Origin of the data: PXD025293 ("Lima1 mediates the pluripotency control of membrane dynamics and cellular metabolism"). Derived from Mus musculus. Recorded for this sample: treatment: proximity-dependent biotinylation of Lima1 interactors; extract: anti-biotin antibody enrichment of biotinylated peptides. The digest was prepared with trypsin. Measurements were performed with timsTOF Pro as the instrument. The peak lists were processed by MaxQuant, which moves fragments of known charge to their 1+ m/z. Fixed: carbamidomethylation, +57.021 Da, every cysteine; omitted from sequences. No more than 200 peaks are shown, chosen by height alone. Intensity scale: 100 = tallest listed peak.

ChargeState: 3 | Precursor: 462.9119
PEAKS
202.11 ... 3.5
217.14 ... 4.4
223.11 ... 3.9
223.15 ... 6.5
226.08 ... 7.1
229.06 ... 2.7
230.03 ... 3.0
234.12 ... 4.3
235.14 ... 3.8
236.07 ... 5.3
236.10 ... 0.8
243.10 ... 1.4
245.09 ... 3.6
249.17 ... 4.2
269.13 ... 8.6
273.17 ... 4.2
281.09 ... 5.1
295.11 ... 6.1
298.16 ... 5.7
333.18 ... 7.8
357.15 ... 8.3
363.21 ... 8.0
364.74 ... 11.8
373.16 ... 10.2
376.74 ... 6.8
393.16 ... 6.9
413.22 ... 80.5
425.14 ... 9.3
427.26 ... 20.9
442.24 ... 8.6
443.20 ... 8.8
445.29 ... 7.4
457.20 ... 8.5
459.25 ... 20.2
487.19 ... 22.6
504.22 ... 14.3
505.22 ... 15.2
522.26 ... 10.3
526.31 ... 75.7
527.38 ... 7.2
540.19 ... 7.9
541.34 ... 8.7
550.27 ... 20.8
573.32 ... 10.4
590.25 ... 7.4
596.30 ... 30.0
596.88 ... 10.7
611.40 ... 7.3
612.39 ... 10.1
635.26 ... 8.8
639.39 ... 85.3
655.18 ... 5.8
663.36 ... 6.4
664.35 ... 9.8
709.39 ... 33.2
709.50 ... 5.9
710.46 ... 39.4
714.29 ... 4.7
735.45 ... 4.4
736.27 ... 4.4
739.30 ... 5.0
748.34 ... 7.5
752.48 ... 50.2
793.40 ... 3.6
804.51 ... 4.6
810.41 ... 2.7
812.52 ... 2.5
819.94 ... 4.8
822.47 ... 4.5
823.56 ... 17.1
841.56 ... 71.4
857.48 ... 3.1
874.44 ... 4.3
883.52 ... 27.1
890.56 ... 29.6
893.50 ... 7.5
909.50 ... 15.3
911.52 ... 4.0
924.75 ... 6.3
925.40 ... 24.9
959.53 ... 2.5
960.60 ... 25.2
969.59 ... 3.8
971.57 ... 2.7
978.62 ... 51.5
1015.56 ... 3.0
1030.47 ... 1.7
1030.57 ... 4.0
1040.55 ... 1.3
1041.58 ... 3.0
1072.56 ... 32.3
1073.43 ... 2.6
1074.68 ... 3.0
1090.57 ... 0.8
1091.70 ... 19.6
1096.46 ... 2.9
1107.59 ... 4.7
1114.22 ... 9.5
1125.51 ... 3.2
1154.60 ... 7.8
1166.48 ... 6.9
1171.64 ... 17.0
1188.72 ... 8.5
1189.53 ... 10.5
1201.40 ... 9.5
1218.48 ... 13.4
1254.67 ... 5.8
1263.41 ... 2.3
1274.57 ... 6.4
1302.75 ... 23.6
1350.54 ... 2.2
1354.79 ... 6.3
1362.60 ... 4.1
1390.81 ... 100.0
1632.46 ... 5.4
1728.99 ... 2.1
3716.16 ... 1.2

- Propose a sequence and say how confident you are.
  NQNFMLIITHR
Chance of being right: 99%

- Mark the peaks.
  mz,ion
639.39,y(5)
413.22,y(3)
526.31,y(4)
752.48,y(6)
883.52,y(7)
487.19,b(4)-NH3
504.22,b(4)
635.26,b(5)
357.15,b(3)
748.34,b(6)
226.08,b(2)-NH3
393.16,NFM internal
376.74,y(6)++
1254.67,y(10)-H2O
735.45,y(6)-NH3
1030.57,y(8)
243.10,b(2)

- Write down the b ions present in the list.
  b2, b3, b4, b5 and b6.

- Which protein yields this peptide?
  FAS-associated factor 1 (Faf1, P54731), residues 190 to 200.

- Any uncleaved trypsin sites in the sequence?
  No site was missed.

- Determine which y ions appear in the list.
  y3, y4, y5, y6, y7 and y8.